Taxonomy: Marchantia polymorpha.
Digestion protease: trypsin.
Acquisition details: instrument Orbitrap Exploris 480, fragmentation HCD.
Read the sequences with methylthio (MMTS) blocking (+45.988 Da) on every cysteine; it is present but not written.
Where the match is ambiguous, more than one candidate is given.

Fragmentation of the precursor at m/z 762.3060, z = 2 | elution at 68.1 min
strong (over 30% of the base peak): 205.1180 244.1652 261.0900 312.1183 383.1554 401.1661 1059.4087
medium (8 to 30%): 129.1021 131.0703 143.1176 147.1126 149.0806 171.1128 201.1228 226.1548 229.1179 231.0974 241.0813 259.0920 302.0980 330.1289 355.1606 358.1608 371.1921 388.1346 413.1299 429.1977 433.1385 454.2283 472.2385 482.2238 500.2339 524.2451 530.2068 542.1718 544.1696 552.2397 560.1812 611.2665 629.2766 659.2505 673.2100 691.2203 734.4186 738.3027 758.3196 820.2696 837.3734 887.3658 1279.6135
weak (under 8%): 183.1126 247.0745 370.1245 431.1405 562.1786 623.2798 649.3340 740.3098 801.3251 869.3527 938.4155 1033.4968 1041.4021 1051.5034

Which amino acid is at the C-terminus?
That is serine (S).

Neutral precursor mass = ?
Computed: 1522.597 Da. Method: (m/z − 1.00728) × 2.

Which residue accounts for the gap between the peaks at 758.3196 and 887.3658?
The spacing of 129.0462 matches glutamate (E), whose residue mass is 129.0426.

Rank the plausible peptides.
* EEAAVEEEGDMEVS (confidence 99%)

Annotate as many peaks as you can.
143.1176 int(AV-CO)
171.1128 int(AV)
201.1228 int(VE-CO)
205.1180 y2+
229.1179 int(VE)
231.0974 a2+
241.0813 b2-H2O+
247.0745 int(DM)
259.0920 b2+
261.0900 int(ME)
302.0980 int(EGD)
312.1183 b3-H2O+
330.1289 b3+
358.1608 int(VEE)
370.1245 int(EEE-H2O)
371.1921 int(EAAV)
383.1554 b4-H2O+
388.1346 int(EEE)
401.1661 b4+
429.1977 int(AVEE)
431.1405 int(EEGD)
433.1385 int(EGDM)
472.2385 a5+
482.2238 b5-H2O+
500.2339 b5+
611.2665 b6-H2O+
629.2766 b6+
740.3098 b7-H2O+
758.3196 b7+
869.3527 b8-H2O+
887.3658 b8+
1041.4021 b10-H2O+
1059.4087 b10+

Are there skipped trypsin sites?
No, none.